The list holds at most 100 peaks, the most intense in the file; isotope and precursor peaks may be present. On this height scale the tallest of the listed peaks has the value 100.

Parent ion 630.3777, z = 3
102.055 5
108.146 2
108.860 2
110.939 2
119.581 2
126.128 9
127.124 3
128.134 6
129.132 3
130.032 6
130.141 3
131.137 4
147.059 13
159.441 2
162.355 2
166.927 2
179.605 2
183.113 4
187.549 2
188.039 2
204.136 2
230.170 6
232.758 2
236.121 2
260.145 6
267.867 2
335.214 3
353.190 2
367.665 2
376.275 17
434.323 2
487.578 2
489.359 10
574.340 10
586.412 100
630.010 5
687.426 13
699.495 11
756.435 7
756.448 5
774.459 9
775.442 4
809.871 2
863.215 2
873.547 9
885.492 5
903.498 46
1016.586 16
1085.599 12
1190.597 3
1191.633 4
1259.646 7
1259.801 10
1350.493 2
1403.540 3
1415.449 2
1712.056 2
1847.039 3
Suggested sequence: (tmt)-GSVTLSEIC(pam)LPLK(tmt)
Reliability: 0.99
Elemental formula: C79[13C]8H151N17[15N]2O24S | Explained intensity: 67% | Protein match: Anillin (Anln, Q8K298) | Residues: 799-811 | Organism: Mus musculus | Precursor neutral mass: 1888.111 Da | Residues the ladder does not order: G1-T4
Fragment annotation: 102.055 = imm. E; 126.128 = tag reporter; 127.124 = tag reporter; 128.134 = tag reporter; 129.132 = tag reporter; 130.141 = tag reporter; 131.137 = tag reporter; 230.170 = tag ion; 376.275 = y_1; 489.359 = y_2; 574.340 = b_4; 586.412 = y_3; 687.426 = b_5; 699.495 = y_4; 756.448 = b_6-H2O; 774.459 = b_6; 873.547 = y_5; 885.492 = b_7-H2O; 903.498 = b_7; 1016.586 = b_8

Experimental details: Origin (species): Mus musculus. Recorded for this sample: material: brain myelin; mixed conditions: wild type and FA2H knockout at 6, 13 and 17 months. Proteolytic enzyme: trypsin. Acquired on LTQ Orbitrap Velos. Multiply charged fragments may be listed at their singly charged m/z, since the data were charge-deconvoluted.